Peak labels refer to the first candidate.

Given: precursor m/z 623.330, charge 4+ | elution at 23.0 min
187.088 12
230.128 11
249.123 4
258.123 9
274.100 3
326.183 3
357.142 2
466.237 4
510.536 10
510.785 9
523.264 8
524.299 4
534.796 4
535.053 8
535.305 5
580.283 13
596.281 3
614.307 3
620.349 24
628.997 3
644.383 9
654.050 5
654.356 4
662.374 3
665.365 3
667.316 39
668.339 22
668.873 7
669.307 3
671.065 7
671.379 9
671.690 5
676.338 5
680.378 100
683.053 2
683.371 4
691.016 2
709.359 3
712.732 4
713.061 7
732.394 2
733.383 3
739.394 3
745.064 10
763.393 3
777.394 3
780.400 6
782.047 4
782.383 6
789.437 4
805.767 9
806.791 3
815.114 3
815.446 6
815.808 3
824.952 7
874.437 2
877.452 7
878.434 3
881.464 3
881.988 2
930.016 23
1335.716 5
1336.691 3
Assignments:
mz,ion
230.13,a2
258.12,b2
274.10,int GES
620.35,y17+++
644.38,y5
654.05,y18+++
683.05,y19+++
732.39,y13++
745.06,y21+++
789.44,y14++
824.95,y15++
930.02,y17++
1335.72,y12
Proposed peptide: AWGESTPLANKPGKQSGHPKFPR
Confidence in the match: 90%
Calculated mass: 2489.2928 Da | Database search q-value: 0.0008 | Source protein: Coagulation factor V (F5, P12259) | Residues: 981-1003 | Protein's organism: Homo sapiens

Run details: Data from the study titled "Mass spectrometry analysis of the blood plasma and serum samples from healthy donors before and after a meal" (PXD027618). The sample was obtained from Homo sapiens. Recorded for this sample: material: blood serum; clinical group: healthy; extract: endogenous peptides (below 10 kDa ultrafiltrate, C18 desalted). Undigested sample; no protease applied. MS used: Q Exactive HF.